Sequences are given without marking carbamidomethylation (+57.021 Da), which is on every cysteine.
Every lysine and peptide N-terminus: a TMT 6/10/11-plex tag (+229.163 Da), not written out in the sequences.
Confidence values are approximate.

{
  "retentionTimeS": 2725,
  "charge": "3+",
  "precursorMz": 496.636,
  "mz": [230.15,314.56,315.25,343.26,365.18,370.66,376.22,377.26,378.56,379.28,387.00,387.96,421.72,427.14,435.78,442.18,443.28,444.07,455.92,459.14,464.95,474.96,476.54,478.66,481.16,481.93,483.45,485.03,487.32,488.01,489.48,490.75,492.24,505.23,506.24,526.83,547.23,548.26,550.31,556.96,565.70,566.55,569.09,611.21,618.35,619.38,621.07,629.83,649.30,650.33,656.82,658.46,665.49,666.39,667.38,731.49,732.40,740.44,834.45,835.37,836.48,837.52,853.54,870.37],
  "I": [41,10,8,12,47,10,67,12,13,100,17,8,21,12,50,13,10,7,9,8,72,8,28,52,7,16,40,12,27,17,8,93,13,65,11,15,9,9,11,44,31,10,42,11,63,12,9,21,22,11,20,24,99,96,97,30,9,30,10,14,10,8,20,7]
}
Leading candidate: RNQELLEK 0.98
Molecular formula: C59[13C]8H116N16[15N]2O19
Explained intensity: 35%
Backbone bonds with an ion: 4 of 7
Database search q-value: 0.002
Measured neutral mass: 1486.886 Da
Order taken from the database: R1-E4
Assigned peaks: {"y(1)": 376.22, "y(1) isotope": 377.26, "b(4)²⁺": 379.28, "b(5)²⁺": 435.78, "y(2)-H2O": 487.32, "prec-H2O³⁺": 490.75, "b(6)²⁺": 492.24, "y(2)": 505.23, "y(2) isotope": 506.24, "b(7)²⁺": 556.96, "b(3)-NH3": 611.21, "y(3)": 618.35, "y(3) isotope": 619.38, "y(4)": 731.49, "y(4) isotope": 732.40, "b(5)": 870.37}

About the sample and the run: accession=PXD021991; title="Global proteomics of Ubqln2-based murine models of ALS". Species in the dataset: Homo sapiens and Mus musculus. Experimental condition: material: hippocampus; tmt channels: Ubqln2 knockout and wild type littermates mixed; method: TMT10-plex SPS-MS3, Orbitrap Fusion; fraction: 3. Digestion enzyme: trypsin. Fragmented by CID. Expect fragment mass errors of up to 0.5 m/z.